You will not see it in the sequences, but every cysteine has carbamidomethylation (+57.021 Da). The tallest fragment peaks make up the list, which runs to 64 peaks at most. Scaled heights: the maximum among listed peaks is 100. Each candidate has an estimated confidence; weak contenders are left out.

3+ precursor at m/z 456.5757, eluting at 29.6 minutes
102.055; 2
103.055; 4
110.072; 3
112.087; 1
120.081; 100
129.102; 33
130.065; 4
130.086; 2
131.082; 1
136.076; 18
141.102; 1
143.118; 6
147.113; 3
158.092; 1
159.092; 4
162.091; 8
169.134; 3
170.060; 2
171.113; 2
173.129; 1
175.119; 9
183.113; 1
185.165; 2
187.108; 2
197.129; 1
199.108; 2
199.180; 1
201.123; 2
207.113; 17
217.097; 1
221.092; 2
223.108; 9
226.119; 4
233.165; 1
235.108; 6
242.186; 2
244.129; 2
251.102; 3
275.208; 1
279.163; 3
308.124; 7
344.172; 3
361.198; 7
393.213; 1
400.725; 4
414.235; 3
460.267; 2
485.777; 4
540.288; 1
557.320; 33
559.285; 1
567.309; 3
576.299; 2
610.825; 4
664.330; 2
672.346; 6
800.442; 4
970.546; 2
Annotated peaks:
| m/z | ion |
|---|---|
| 120.081 | Imm-F |
| 557.320 | y(4) |
| 136.076 | Imm-Y |
| 207.113 | a(2) |
| 175.119 | y(1) |
| 223.108 | int(SY-CO) |
| 308.124 | int(SYG) |
| 361.198 | y(2) |
| 143.118 | int(GI-CO) |
| 235.108 | b(2) |
| 672.346 | y(5) |
| 800.442 | y(6) |
| 610.825 | y(10)^2 |
| 159.092 | Imm-W |
| 485.777 | y(8)^2 |
| 400.725 | y(6)^2 |
| 567.309 | y(9)^2 |
| 251.102 | int(SY) |
| 279.163 | y(4)^2 |
| 414.235 | int(GIKD) |
| 344.172 | y(2)-NH3 |
| 169.134 | int(PV-CO) |
| 244.129 | int(KD) |
| 221.092 | int(YG) |
| 460.267 | y(3) |
| 171.113 | int(GI) |
| 970.546 | y(8) |
| 242.186 | int(IK) |
| 197.129 | int(PV) |
| 217.097 | b(2)-H2O |
| 158.092 | y(1)-NH3 |
| 112.087 | Imm-R-NH3 |
| 540.288 | y(4)-NH3 |
Call: FSYGIKDPVWR 99%
Theoretical neutral mass: 1366.7034 Da
Error: +1.4 ppm
Explained intensity: 76%
Cleavages seen: 9 of 10
Protein: Signal peptidase I (lepB, B6EKN0)
Protein's organism: Aliivibrio salmonicida
Precursor neutral mass: 1366.705 Da
Order not fixed by the main ion series: G4-I5

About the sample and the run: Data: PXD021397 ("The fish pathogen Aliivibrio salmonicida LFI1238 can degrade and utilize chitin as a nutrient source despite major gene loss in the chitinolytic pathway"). Derived from Aliivibrio salmonicida LFI1238. Experimental condition: strain: LFI1238; medium: minimal medium with 1% beta-chitin as sole carbon source; time: mid-exponential phase. Cleaved with trypsin. Mass spectrometer: Q Exactive. Fragmentation method: HCD.